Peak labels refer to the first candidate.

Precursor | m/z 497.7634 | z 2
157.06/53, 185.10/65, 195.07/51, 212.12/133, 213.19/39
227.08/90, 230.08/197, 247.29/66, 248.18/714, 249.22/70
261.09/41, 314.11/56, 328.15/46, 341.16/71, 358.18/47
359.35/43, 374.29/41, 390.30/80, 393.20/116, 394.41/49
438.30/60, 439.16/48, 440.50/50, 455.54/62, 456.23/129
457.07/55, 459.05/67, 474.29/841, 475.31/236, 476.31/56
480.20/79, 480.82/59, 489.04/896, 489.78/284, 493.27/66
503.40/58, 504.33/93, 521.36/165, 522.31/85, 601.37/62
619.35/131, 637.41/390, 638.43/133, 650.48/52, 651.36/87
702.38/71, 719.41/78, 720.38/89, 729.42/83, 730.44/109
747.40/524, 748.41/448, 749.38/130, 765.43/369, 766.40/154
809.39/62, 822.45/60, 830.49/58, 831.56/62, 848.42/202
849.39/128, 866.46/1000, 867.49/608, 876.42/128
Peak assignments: y2 = 248.18 | y4 = 474.29 | y5 = 637.41 | y6 = 765.43 | y7 = 866.46 | b2 = 230.08 | b3 = 358.18 | b4 = 521.36 | b6 = 747.40 | b7 = 848.42 | y4-18 = 456.23 | y5-18 = 619.35 | b2-18 = 212.12 | b3-17 = 341.16 | b4-17 = 504.33 | b5-17 = 601.37 | b6-18 = 729.42 | b6-17 = 730.44 | b7-18 = 830.49 | a4 = 493.27 | a6 = 719.41 | precursor-18^2 = 489.04 | y4-18 13C = 457.07 | y4 13C = 475.31 | y5 13C = 638.43 | y6 13C = 766.40 | y7 13C = 867.49
Shortlist:
#1 KTQYPETK (99%)
Modifications: none
Share of listed intensity explained: 71%
Bond coverage: 6 of 7
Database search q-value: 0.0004
Observed mass: 993.512 Da
Residues whose order the peaks leave open: P5-E6

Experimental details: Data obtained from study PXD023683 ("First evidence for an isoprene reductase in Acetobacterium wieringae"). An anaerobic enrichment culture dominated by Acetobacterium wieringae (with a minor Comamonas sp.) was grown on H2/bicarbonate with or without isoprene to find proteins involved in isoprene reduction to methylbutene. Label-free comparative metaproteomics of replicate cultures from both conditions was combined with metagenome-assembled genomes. Sample details: organism: enrichment culture (Acetobacterium wieringae and Comamonas sp.); material: cells; medium: H2/bicarbonate minimal medium; treatment: no isoprene; time: 10 days. Enzyme: trypsin. Fragmentation: HCD; instrument: Orbitrap Fusion Lumos. The fragment scans are low resolution (about ±0.5 m/z).